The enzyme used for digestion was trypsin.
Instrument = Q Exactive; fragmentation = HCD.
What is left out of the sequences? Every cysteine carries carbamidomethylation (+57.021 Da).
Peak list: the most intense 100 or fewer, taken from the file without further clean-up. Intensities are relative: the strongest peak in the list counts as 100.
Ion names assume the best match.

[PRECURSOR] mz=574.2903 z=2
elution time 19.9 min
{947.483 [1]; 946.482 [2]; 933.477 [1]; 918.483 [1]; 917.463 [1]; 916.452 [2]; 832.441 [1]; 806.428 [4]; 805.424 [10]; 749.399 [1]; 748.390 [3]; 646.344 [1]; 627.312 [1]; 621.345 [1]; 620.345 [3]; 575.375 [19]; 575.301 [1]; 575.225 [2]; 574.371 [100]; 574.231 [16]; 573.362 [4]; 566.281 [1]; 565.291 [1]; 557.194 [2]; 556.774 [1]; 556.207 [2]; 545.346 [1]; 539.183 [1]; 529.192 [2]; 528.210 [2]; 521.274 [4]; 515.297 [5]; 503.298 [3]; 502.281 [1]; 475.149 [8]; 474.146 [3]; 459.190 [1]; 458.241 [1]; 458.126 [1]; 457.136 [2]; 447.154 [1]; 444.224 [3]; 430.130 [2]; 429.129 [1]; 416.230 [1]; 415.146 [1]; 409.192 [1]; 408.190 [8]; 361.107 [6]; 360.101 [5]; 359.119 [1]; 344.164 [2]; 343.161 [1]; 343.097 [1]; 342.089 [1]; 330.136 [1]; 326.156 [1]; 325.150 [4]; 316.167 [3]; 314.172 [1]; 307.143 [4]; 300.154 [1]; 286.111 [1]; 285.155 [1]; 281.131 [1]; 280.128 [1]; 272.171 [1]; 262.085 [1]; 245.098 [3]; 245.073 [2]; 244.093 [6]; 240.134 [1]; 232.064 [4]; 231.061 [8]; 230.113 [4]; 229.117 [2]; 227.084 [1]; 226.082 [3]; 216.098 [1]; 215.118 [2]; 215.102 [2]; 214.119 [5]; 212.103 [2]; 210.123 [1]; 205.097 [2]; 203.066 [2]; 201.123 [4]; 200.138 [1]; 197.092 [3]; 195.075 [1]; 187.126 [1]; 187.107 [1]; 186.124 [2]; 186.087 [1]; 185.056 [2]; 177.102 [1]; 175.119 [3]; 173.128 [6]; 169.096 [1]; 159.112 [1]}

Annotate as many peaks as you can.
y2 +CK	307.143
y3 +T	408.190
y4 +I	521.274
y5 +V	620.345
y6 +Q	748.390
y7 +G	805.424
y8 +Q	933.477
b2 +[+42.0106]-AT	215.102
b3 +Q	343.161
b6 +GQV	627.312
y8-NH3	916.452
y8-H2O 2+	458.241
b2-H2O	197.092
b3-H2O	325.150
a2	187.107
precursor-H2O 2+	565.291
int(GQV)	285.155
b3-H2O isotope	326.156
y3 isotope	409.192
y5 isotope	621.345
y6 isotope	749.399
y7 isotope	806.428
y8-NH3 isotope	917.463

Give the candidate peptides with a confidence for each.
[+42.0106]-ATQGQVITCK [confident]

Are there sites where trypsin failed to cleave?
None.